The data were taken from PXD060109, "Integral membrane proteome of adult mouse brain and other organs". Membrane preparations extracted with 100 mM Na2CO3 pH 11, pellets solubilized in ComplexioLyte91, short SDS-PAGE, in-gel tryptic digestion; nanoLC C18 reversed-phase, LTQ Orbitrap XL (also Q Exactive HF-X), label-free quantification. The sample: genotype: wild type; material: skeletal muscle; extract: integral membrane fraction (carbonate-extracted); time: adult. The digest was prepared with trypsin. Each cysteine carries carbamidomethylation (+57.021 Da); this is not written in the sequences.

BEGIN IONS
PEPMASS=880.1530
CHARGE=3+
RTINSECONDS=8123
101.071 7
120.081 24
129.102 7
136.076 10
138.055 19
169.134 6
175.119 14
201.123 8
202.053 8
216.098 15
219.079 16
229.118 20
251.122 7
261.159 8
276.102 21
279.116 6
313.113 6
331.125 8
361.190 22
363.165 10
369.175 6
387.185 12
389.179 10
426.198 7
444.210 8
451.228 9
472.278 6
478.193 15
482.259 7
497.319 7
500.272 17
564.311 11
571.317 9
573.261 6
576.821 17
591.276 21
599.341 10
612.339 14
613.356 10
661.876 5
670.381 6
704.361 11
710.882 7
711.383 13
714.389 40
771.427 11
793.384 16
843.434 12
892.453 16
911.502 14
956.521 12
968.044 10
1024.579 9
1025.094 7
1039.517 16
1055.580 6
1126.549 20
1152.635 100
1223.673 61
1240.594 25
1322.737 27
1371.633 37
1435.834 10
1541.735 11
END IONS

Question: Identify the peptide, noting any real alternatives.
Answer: {"IDSQFLIGDTLLVAPVLEPGKQER": 0.99}

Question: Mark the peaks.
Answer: 1152.64 = y10 | 1223.67 = y11 | 714.39 = y6 | 1322.74 = y12 | 120.08 = immonium F | 591.28 = b5 | 229.12 = b2 | 576.82 = y10++ | 478.19 = DSQF internal | 216.10 = SQ internal | 911.50 = y17++ | 612.34 = y11++ | 175.12 = y1 | 843.43 = y7 | 956.52 = y8 | 387.19 = IGDT internal | 704.36 = b6 | 1435.83 = y13 | 363.17 = SQF internal | 968.04 = y18++ | 1024.58 = y19++ | 261.16 = FL internal | 331.13 = DSQ internal | 201.12 = a2 | 444.21 = b4 | 101.07 = immonium Q | 426.20 = b4-H2O | 573.26 = b5-H2O | 1055.58 = y9 | 313.11 = DSQ-H2O internal | 661.88 = y12++